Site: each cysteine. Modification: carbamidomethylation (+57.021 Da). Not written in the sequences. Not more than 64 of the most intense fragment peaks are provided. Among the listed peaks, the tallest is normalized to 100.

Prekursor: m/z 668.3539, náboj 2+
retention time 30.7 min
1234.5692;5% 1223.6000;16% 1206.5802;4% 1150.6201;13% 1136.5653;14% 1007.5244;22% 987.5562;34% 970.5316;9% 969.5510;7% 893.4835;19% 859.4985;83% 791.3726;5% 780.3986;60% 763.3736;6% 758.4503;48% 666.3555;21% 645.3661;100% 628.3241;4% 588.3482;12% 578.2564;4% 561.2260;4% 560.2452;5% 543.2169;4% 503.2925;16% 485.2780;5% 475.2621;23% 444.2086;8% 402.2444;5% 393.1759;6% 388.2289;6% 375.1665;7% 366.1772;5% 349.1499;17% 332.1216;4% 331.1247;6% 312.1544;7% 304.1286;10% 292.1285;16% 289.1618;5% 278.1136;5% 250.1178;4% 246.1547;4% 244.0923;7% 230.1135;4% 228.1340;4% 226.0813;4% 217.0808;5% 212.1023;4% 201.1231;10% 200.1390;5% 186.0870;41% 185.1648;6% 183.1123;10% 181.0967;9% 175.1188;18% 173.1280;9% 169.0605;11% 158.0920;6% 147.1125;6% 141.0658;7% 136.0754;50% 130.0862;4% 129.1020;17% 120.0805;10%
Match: ANYQTIGLSAAAR
ID confidence: 99%
Modified residues: none; Explained intensity: 64%; Bonds covered: 10 of 12; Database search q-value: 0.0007; Observed mass: 1334.693 Da; Residues whose order the peaks leave open: A1-N2
Annotated peaks: 136.0754 is immonium Y; 158.0920 is a2; 169.0605 is b2-NH3; 173.1280 is LS-CO internal; 175.1188 is y1; 183.1123 is LS-H2O internal; 186.0870 is b2; 201.1231 is LS internal; 212.1023 is QT-H2O internal; 230.1135 is QT internal; 246.1547 is y2; 250.1178 is NY-CO internal; 278.1136 is NY internal; 292.1285 is YQ internal; 332.1216 is b3-NH3; 349.1499 is b3; 375.1665 is YQT-H2O internal; 388.2289 is y4; 393.1759 is YQT internal; 475.2621 is y5; 485.2780 is y10-H2O(2+); 560.2452 is b5-H2O; 561.2260 is b5-NH3; 578.2564 is b5; 588.3482 is y6; 645.3661 is y7; 758.4503 is y8; 859.4985 is y9; 969.5510 is y10-H2O; 970.5316 is y10-NH3; 987.5562 is y10; 1150.6201 is y11

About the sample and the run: Protease: trypsin. Note that the data were acquired on Q Exactive HF with HCD fragmentation.